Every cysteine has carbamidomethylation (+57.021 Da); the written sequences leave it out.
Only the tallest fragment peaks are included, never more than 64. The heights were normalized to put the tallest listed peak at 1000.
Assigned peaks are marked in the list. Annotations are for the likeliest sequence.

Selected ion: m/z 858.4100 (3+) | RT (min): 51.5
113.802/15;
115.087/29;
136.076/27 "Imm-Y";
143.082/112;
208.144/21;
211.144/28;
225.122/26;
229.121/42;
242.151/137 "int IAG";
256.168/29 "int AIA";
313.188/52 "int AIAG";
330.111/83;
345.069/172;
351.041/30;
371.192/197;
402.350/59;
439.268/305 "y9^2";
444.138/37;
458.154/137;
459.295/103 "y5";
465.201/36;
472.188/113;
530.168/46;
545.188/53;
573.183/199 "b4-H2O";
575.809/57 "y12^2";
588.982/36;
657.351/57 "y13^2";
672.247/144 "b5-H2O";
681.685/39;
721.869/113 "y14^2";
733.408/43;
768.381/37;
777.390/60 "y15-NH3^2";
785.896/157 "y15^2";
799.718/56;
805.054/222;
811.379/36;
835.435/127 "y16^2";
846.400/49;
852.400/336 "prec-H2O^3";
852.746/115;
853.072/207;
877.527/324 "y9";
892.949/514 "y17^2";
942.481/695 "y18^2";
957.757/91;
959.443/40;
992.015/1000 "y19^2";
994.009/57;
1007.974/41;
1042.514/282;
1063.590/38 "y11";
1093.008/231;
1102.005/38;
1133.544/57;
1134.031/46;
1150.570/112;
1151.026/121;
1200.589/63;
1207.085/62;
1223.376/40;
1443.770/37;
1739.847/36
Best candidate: (ac)-LDCCVVDVQEYSADPHAIAGALK (99%)
Precursor mass error: +5.6 ppm
Precursor neutral mass: 2572.208 Da
Order not shown by the fragments: L1-C4, A13-D14, P15-I18, A19-K23

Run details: Biological source: Homo sapiens. The fragments were produced by HCD.